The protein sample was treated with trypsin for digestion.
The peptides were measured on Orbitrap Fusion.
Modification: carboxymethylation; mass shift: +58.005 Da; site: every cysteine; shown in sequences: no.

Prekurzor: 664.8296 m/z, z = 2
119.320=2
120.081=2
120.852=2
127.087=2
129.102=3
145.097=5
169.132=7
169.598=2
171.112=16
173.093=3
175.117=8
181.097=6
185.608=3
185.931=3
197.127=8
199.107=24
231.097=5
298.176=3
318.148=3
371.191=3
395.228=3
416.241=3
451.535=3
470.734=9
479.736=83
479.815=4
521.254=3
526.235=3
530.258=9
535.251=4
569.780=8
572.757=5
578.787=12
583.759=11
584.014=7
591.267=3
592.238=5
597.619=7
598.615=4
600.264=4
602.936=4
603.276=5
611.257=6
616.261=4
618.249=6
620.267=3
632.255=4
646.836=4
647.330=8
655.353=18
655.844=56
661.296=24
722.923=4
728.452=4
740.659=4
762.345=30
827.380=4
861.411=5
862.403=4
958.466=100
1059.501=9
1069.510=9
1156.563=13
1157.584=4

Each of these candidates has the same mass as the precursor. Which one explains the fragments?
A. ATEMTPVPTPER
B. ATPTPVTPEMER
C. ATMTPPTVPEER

Option B, ATPTPVTPEMER.

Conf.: very high
Peaks accounted for:
y1: 175.117
y5: 661.296
y6: 762.345
y7: 861.411
y8: 958.466
y8^2+: 479.736
y9: 1059.501
y9^2+: 530.258
y10: 1156.563
y10^2+: 578.787
b2: 173.093
b4: 371.191
y8-18^2+: 470.734
y9-18^2+: 521.254
y10-18^2+: 569.780
a2: 145.097
int(PV-28): 169.132
int(TP-28): 171.112
int(TP-18): 181.097
int(PV): 197.127
int(TP): 199.107
int(TPV): 298.176
int(PTPV): 395.228